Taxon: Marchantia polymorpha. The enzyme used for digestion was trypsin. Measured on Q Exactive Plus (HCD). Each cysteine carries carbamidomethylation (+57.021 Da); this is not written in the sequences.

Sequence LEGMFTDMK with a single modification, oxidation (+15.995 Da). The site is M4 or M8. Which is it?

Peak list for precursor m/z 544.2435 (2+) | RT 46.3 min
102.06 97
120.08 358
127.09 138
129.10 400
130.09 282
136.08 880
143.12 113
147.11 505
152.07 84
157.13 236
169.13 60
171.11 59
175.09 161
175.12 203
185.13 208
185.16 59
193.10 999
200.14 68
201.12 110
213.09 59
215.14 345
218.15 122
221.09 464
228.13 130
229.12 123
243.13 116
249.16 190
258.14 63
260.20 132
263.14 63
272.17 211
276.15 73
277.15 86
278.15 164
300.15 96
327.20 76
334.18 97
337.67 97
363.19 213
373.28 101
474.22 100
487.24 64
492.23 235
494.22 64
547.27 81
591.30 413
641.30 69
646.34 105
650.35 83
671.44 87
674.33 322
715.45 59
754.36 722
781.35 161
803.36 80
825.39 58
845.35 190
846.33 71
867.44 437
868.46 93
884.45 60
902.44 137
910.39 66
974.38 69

Judged by y2+ at 278.15, y4+ at 494.22 and y5+ at 641.30, the fit is to M4 and not to M8. It is on M4, making the peptide LEGM[Oxidation]FTDMK.

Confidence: very strong, 99%
Ions assigned: {"immonium E": 102.06, "immonium F": 120.08, "y1-H2O+": 129.10, "y1-NH3+": 130.09, "y1+": 147.11, "a2+": 215.14, "b2+": 243.13, "y2+": 278.15, "b3+": 300.15, "y4+": 494.22, "y5+": 641.30, "y7-CH4SO+": 781.35, "y7+": 845.35, "y8-CH4SO+": 910.39, "y8+": 974.38}
Looks chimeric with: GYLYVESEK (2+), giving b2+ 221.09, y2+ 276.15, b3+ 334.18, y3+ 363.19, y4+ 492.23, y5+ 591.30, y6+ 754.36, y7+ 867.44